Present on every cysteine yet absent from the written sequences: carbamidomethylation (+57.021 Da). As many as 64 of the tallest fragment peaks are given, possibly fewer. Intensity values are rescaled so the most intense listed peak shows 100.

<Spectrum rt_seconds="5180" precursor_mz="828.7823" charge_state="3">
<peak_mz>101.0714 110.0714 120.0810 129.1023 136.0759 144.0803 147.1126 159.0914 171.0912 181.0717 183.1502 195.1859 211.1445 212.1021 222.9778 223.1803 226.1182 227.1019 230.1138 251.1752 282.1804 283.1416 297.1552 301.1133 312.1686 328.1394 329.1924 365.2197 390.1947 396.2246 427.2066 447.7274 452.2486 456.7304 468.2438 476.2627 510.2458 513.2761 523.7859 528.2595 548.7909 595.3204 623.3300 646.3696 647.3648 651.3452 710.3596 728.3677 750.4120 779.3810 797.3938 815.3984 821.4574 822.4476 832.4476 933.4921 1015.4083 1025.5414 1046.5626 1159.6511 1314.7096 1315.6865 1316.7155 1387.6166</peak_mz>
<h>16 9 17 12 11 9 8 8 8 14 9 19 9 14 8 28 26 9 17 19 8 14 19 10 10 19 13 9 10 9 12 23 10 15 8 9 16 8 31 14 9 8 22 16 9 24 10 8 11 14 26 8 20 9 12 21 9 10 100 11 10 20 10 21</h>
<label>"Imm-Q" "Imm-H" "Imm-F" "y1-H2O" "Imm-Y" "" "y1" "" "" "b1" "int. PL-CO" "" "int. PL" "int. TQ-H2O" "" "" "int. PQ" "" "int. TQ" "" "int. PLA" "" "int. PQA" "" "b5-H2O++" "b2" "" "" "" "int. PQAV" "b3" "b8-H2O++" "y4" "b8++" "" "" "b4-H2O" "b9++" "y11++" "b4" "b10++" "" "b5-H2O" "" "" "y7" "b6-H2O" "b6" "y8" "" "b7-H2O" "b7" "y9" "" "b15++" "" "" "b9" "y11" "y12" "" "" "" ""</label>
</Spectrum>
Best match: (carb)-HFVTISSPLATQIPQAVGAAYAAK
Probability correct: 99%
Modified residues: carbamylation on the N-terminus
Calculated mass: 2483.3173 Da
Precursor mass error: +3.1 ppm
Bond coverage: 16 of 23
Taxon: Homo sapiens
Observed mass: 2483.325 Da

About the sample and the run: The sample comes from Homo sapiens. The sample: material: liver tissue; method: LC-MS/MS, Q Exactive HF. Proteins were digested with trypsin. Fragmented by HCD.